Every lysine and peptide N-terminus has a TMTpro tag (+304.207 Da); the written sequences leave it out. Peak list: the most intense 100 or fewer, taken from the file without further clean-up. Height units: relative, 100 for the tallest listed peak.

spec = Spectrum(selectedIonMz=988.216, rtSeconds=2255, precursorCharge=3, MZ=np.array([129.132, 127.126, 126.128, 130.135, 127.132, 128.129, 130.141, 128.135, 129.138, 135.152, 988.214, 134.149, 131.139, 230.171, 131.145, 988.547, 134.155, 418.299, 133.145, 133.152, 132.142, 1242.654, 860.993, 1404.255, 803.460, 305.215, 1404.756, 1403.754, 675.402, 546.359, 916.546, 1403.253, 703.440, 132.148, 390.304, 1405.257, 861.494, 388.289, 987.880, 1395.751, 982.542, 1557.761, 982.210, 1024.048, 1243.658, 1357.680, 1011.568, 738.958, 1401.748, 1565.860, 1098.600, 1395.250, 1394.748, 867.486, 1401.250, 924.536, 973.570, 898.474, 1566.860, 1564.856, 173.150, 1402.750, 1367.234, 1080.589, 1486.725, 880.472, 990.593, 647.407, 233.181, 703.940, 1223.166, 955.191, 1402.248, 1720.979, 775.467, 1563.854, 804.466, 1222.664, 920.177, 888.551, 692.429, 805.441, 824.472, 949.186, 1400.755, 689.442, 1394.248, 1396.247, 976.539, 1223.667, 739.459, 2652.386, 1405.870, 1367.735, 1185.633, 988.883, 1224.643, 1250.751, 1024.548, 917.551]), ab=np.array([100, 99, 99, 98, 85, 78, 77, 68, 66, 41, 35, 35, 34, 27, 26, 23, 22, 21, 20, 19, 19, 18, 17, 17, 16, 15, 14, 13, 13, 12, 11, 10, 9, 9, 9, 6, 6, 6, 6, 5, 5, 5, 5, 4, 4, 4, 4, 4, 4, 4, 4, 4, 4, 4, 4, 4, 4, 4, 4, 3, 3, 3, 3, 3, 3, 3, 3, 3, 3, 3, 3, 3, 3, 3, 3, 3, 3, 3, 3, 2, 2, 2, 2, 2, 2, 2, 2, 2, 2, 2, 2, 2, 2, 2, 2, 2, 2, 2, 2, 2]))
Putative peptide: LQEQLGKAEDGSSSKEGTSV (prob. 99%)
Modified residues: only the fixed ones
Elemental formula: C107[13C]21H215N27[15N]6O45
Bond coverage: 14 of 19
Protein's organism: Mus musculus
Fragment ions: 924.536 y6 | 1011.568 y7 +S | 1098.600 y8 +S | 1185.633 y9 +S | 1242.654 y10 +G | 1357.680 y11 +D | 1486.725 y12 +E | 1557.761 y13 +A | 1024.048 y15++ +GK | 1080.589 y16++ +L | 418.299 b1 +L | 546.359 b2 +Q | 675.402 b3 +E | 803.460 b4 +Q | 916.546 b5 +L | 973.570 b6 +G | 1405.870 b7 +K | 703.440 b7++ | 738.958 b8++ +A | 1720.979 b10 +ED | 860.993 b10++ | 976.539 b13++ +GSS | 1224.643 y10-H2O | 390.304 a1 | 647.407 a3 | 775.467 a4 | 888.551 a5 | 982.210 parent-H2O+++ | 988.214 parent+++ | 305.215 whole tag | 126.128 tag reporter | 127.126 tag reporter | 127.132 tag reporter | 128.129 tag reporter | 128.135 tag reporter | 129.132 tag reporter | 129.138 tag reporter | 130.135 tag reporter | 130.141 tag reporter | 131.139 tag reporter | 131.145 tag reporter | 132.142 tag reporter | 132.148 tag reporter | 133.145 tag reporter | 133.152 tag reporter | 134.149 tag reporter | 134.155 tag reporter | 135.152 tag reporter | 703.940 b7++ isotope | 739.459 b8++ isotope | 804.466 b4 isotope | 861.494 b10++ isotope | 917.551 b5 isotope | 982.542 parent-H2O+++ isotope | 988.547 parent+++ isotope | 988.883 parent+++ 2nd isotope | 1024.548 y15++ isotope | 1243.658 y10 isotope

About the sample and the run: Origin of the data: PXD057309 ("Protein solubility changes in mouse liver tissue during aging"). Organism(s): Mus musculus. The sample: run type: fraction series; material: liver; fraction: 40. Cleaved with trypsin. How were the spectra acquired? On Orbitrap Exploris 480, using HCD.